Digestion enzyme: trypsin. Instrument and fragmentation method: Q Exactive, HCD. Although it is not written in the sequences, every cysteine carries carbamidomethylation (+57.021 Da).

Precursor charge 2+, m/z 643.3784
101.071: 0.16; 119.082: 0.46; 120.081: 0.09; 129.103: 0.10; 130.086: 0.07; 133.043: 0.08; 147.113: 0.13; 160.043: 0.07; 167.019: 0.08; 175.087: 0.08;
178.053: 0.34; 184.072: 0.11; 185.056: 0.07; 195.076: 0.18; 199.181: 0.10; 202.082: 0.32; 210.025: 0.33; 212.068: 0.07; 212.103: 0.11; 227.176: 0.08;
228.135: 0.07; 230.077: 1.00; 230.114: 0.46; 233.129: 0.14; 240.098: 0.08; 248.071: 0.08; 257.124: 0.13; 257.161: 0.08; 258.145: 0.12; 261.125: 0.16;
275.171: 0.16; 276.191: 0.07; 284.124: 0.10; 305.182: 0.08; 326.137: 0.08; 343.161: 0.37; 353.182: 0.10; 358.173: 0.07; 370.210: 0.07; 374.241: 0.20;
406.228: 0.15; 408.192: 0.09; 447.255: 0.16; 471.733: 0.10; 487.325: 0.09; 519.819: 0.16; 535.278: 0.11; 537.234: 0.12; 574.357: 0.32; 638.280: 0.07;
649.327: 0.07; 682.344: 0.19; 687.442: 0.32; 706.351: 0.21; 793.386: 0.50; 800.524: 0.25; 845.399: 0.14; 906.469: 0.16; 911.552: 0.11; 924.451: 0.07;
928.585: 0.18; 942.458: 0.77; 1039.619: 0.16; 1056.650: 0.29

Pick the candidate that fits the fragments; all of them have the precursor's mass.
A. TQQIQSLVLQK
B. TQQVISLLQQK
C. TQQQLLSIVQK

Answer: C (TQQQLLSIVQK). How many b and y ions match? 8 for A, 6 for B and 11 for C.

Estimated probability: 0.99
Annotated peaks: 101.071 = Imm-Q, 129.103 = y1-H2O, 130.086 = y1-NH3, 147.113 = y1, 212.103 = b2-H2O, 230.114 = b2, 257.161 = y2-H2O, 258.145 = y2-NH3, 275.171 = y2, 358.173 = b3, 370.210 = internal QQL, 374.241 = y3, 487.325 = y4, 519.819 = y9-H2O^2, 574.357 = y5, 687.442 = y6, 800.524 = y7, 911.552 = y8-NH3, 928.585 = y8, 1039.619 = y9-NH3, 1056.650 = y9
Apparently also in the isolation window: NDIPYFETSAK, 2+, precursor 642.81. Ions: 230.077 = b2, 305.182 = y3, 343.161 = b3, 406.228 = y4, 682.344 = y6, 845.399 = y7, 942.458 = y8